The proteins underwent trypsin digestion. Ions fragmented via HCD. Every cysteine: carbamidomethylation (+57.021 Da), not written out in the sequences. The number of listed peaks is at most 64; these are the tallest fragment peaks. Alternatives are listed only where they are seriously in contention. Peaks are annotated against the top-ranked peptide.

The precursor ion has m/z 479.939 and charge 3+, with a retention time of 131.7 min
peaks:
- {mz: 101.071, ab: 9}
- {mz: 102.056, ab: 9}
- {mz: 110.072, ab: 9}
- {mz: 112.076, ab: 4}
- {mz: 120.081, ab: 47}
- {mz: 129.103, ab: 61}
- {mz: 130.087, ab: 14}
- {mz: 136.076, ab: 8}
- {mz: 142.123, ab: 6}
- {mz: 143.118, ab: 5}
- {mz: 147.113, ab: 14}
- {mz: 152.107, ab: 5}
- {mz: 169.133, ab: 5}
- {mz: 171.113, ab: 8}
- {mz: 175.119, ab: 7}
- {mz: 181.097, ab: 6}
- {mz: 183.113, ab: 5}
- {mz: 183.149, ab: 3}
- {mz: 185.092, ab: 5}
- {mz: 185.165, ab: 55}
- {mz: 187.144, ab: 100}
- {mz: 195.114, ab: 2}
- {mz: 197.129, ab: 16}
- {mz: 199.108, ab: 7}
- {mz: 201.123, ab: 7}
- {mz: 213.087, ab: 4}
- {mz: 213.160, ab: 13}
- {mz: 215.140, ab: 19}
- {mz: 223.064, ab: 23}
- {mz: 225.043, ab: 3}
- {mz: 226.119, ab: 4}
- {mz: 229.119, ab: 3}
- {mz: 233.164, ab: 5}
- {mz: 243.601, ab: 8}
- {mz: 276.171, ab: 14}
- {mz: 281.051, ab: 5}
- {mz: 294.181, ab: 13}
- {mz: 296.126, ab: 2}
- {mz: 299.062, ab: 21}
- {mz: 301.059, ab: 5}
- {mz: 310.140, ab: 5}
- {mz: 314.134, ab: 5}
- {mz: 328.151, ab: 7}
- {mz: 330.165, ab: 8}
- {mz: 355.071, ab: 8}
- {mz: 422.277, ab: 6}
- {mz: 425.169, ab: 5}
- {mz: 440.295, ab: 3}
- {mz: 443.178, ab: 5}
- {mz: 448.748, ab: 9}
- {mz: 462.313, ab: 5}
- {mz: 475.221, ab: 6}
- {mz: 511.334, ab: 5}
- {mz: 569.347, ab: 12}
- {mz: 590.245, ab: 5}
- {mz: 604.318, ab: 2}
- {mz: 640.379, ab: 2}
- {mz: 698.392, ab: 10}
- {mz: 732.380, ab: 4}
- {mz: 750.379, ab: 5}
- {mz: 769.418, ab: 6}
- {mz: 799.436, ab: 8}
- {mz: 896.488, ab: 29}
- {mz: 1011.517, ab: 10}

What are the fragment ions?
102.056  E immonium
120.081  F immonium
129.103  y1-18
130.087  y1-17
147.113  y1
185.165  a2
213.160  b2
276.171  y2-18
294.181  y2
296.126  int. DPT-18
310.140  int. PTE-18
314.134  int. DPT
328.151  int. PTE
330.165  int. TID
422.277  y3
443.178  int. DPTE
448.748  y7^2
475.221  int. PTEF
569.347  y4
604.318  y10-18^2
698.392  y5
750.379  int. PTEFKF
799.436  y6
896.488  y7
1011.517  y8

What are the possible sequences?
* VLTIDPTEFKFK (near certain, 99%)